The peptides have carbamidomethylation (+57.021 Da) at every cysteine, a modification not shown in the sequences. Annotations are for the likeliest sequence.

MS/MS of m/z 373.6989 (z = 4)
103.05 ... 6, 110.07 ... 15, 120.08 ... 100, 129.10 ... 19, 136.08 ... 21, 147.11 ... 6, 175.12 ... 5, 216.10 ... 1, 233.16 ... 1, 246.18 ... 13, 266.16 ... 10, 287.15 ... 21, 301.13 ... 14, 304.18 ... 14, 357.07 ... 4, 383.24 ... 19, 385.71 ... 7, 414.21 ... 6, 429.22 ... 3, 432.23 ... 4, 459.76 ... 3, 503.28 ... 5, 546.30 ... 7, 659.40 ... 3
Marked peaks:
imm. H: 110.07
imm. F: 120.08
imm. Y: 136.08
int. SQ: 216.10
y(2): 246.18
int. HK: 266.16
b(2)-NH3: 287.15
int. YH: 301.13
b(2): 304.18
y(3): 383.24
y(6)-NH3++: 385.71
int. LYH: 414.21
int. YHK: 429.22
b(3): 432.23
y(4): 546.30
Hits:
1. FRQEGSQLYHKV, 0.99
Modifications: none; Elemental formula: C67H102N20O19; Matched intensity: 83%; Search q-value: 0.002; Source protein: Phosphomethylpyrimidine synthase (thiC, Q88DA5); Residues: 615-626; Protein's organism: Pseudomonas putida

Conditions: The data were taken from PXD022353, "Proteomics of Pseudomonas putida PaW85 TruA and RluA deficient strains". The sample analysed here came from Pseudomonas putida KT2440. The sample: strain: PaW85 (KT2440 isogenic); material: whole cells; genotype: wild type; medium: M9 glucose + casamino acids; time: mid-log phase. Digestion of the proteins employed trypsin. Run on LTQ Orbitrap XL.